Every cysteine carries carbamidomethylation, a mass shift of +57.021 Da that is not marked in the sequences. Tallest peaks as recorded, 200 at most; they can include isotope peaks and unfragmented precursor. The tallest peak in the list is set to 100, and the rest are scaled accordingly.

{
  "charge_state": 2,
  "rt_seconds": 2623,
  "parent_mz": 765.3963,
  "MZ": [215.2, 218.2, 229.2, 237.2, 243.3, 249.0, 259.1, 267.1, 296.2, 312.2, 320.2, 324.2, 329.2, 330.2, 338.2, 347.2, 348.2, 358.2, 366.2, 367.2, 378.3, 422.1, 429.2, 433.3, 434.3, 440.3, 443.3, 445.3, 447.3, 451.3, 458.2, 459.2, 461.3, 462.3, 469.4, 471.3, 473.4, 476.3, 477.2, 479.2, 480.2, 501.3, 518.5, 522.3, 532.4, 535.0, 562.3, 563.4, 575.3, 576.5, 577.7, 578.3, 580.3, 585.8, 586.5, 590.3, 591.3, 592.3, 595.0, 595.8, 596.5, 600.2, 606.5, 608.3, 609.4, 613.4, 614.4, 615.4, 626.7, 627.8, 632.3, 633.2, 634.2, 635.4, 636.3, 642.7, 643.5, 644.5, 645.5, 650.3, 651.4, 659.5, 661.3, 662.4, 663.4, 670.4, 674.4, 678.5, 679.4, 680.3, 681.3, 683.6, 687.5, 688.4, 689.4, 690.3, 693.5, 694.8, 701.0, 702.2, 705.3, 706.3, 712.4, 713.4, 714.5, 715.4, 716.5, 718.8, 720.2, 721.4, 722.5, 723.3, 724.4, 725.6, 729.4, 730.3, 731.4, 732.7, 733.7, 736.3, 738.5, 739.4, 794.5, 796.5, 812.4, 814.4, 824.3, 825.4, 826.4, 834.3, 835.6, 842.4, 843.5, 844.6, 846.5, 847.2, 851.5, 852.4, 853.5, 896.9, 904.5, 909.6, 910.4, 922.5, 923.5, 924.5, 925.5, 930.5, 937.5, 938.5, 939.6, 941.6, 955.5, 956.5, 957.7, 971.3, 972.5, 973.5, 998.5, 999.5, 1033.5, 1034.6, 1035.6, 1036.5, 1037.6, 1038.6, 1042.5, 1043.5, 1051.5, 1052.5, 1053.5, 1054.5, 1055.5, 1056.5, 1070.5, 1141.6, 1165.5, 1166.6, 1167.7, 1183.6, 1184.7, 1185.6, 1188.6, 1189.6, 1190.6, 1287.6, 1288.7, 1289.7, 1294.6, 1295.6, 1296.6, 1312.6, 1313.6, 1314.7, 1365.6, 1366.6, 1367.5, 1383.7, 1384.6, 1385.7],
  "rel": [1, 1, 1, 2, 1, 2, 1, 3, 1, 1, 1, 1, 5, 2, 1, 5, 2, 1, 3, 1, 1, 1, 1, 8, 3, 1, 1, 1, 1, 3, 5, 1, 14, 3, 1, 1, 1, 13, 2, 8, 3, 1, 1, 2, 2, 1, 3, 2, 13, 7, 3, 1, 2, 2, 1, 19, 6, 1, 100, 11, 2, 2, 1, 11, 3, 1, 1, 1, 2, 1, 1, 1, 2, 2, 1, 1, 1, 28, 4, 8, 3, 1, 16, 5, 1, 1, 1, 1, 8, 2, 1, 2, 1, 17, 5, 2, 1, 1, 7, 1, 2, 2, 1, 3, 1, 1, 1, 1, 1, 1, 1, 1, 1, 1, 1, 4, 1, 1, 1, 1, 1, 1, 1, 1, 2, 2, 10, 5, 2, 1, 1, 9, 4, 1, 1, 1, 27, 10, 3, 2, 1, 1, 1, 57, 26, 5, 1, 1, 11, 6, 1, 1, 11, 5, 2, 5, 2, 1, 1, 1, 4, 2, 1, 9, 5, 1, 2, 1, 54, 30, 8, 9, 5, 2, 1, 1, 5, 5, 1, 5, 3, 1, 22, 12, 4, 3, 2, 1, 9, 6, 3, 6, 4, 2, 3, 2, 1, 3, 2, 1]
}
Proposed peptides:
* ELVHEAYLVEEAK (99%)
Chemical formula: C69H108N16O23; Calculated mass: 1528.7773 Da; Error: +0.5 ppm; Matched intensity: 71%; Backbone bonds with an ion: 10 of 12; Protein: Flagellar attachment zone protein 1 conserved domain-containing protein (TCDM_05004, V5AZQ0); Position in protein: 471-483
Fragment matches:
y3: 347.2
y4: 476.3
y5: 575.3
y6: 688.4
y7: 851.5
y8: 922.5
y9: 1051.5
y10: 1188.6
y10^2: 595.0
y11: 1287.6
y11^2: 644.5
b4: 479.2
b5: 608.3
b6: 679.4
b7: 842.4
b8: 955.5
b9: 1054.5
b10: 1183.6
b12: 1383.7
y3-H2O: 329.2
y4-H2O: 458.2
y9-H2O: 1033.5
b4-H2O: 461.3
b5-H2O: 590.3
b6-H2O: 661.3
b7-H2O: 824.3
b8-H2O: 937.5
b9-H2O: 1036.5
b10-H2O: 1165.5
b11-H2O: 1294.6
b12-H2O: 1365.6
a4: 451.3
a5: 580.3
b4-H2O M+1: 462.3
y4 M+1: 477.2
b4 M+1: 480.2
b5 M+1: 609.4
b6-H2O M+1: 662.4
b6 M+1: 680.3
y6 M+1: 689.4
b7-H2O M+1: 825.4
b7 M+1: 843.5
y7 M+1: 852.4
y8 M+1: 923.5
b8-H2O M+1: 938.5
b8 M+1: 956.5
b9-H2O M+1: 1037.6
y9 M+1: 1052.5
b9 M+1: 1055.5
b10 M+1: 1184.7
y10 M+1: 1189.6
y11 M+1: 1288.7
b11-H2O M+1: 1295.6
b12-H2O M+1: 1366.6
b12 M+1: 1384.6

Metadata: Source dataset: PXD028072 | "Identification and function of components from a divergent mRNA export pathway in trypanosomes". The analysed material came from Trypanosoma cruzi Dm28c. Experimental condition: strain: Dm28c; genotype: wild type. Protein cleavage by trypsin. These spectra were measured on LTQ Orbitrap XL ETD. Low-resolution MS/MS; allow 0.5 m/z on fragment masses.